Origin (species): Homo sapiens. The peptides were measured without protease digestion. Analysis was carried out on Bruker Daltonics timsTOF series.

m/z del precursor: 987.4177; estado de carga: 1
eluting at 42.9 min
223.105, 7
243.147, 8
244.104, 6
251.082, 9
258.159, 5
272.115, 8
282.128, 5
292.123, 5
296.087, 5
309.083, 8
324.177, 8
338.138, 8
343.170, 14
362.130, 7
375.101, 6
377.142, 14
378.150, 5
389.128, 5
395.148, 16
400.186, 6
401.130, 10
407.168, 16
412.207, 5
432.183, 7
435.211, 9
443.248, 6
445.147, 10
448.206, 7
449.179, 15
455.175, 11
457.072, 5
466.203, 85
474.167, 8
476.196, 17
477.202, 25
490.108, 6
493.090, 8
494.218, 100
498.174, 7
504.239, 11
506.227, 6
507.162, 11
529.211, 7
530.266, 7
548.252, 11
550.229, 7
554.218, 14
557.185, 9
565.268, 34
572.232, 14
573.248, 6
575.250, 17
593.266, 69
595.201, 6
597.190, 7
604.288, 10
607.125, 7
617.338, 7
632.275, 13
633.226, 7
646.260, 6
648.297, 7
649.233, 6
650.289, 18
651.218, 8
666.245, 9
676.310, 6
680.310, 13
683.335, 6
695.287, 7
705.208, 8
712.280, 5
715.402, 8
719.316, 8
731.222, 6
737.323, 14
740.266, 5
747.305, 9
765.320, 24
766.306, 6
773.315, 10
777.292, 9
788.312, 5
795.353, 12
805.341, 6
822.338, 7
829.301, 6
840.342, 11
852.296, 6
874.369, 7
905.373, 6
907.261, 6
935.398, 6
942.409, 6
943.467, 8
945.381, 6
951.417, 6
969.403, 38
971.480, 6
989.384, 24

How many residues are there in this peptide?
It has 9 residues.

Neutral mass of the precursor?
It comes to 986.410 Da, via (m/z − 1.00728) × 1.

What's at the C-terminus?
Phenylalanine, i.e. F.

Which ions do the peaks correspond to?
494.218,b4
466.203,a4
593.266,b5
969.403,precursor-H2O
565.268,a5
765.320,b7
650.289,b6
476.196,b4-H2O
575.250,b5-H2O
395.148,y4
407.168,int. YGW
737.323,y7
343.170,int. GWV
377.142,y4-H2O
632.275,b6-H2O
680.310,y6
747.305,b7-H2O
719.316,y7-H2O
338.138,y3
822.338,b8
223.105,y2
378.150,y4-H2O isotope

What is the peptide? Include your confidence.
SYGWVGDGF 0.99

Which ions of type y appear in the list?
y2, y3, y4, y6 and y7.

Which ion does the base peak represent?
mz=494.218; ion=b4; description=the first 4 residues (SYGW), charge 1+